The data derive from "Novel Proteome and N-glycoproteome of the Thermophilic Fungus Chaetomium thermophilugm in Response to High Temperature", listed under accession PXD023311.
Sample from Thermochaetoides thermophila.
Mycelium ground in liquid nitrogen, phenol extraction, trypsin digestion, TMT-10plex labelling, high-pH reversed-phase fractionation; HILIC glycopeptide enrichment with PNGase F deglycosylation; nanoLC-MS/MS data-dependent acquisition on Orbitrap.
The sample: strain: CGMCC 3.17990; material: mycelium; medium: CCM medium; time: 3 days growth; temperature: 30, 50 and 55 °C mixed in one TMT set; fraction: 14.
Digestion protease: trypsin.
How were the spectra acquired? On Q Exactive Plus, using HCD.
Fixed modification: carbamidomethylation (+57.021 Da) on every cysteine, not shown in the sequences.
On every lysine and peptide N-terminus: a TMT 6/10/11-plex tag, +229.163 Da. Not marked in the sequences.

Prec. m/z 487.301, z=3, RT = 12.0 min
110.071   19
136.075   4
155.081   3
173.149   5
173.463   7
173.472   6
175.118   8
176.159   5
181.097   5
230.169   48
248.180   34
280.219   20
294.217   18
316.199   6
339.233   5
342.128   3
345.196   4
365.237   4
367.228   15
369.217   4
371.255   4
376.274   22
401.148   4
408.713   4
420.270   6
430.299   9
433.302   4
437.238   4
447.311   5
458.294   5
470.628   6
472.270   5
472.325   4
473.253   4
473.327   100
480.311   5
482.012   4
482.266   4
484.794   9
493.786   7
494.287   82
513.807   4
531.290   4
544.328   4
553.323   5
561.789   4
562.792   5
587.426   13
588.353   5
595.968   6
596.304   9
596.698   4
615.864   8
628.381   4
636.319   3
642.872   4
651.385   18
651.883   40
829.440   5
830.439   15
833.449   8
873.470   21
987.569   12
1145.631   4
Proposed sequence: KPGMDPK, probability 95%
Modifications: only the fixed ones
Chemical formula: C57[13C]12H117N12[15N]3O16S
Calculated monoisotopic mass: 1458.8837 Da
Intensity explained: 46%
Organism: Chaetomium thermophilum
Neutral mass: 1458.881 Da
Residues the ladder does not order: P2-G3
Fragment assignments: whole tag = 230.169, b1++ = 294.217, b3++ = 371.255, y1+ = 376.274, int. PGMD = 401.148, y6++ = 437.238, y2+ = 473.327, b5++ = 494.287, b1+ = 587.426, y3+ = 588.353, y6+ = 873.470, b5+ = 987.569